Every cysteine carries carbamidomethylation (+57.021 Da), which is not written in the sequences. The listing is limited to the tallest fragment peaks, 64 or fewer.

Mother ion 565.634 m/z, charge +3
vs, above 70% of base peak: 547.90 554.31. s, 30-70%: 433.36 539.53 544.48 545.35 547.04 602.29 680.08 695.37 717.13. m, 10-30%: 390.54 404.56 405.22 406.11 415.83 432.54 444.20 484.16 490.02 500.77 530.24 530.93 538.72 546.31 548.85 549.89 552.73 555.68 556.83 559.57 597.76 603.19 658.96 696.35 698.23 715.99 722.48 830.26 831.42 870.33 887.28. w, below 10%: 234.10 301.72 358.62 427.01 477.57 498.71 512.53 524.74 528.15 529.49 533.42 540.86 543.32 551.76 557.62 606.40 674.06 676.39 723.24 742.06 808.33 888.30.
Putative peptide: CPILPNIGNNPVTASK
P(correct): 99%
Close rivals: nothing close
Modified residues: only the fixed ones
Calculated monoisotopic mass: 1693.8821 Da
Intensity explained: 33%
Backbone bonds with an ion: 7 of 15
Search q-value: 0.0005
Precursor neutral mass: 1693.880 Da
Stretches of unproven order: C1-L4, P5-N6, P11-A14, S15-K16
Labelled peaks:
y2 +SK	234.10
y6	602.29
y6(2+)	301.72
y7(2+) +N	358.62
y8 +N	830.26
y8(2+)	415.83
y9 +G	887.28
y9(2+)	444.20
y10(2+) +I	500.77
y12(2+) +PN	606.40
b4	484.16
b6 +PN	695.37
b7 +I	808.33
b8(2+) +G	433.36
b10(2+) +NN	547.04
y7-H2O	698.23
precursor-H2O(3+)	559.57
y6+i	603.19
b6+i	696.35
y8+i	831.42
y9+i	888.30

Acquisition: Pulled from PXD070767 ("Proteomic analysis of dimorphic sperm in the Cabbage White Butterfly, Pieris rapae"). The sample under study is from Pieris rapae rapae. Sperm from ejaculatory duct separated by panning in PBS with protease inhibitor, pelleted; tryptic peptides on 50 cm PepMap C18, 240 min gradient, Orbitrap Fusion Lumos DDA positive mode, CID MS2; label-free quantification in Proteome Discoverer 2.4. Conditions of this sample: health: wild-caught adult male. Cleavage enzyme: trypsin. Setup: Orbitrap Fusion Lumos, CID. Fragment m/z values are accurate only to about 0.5.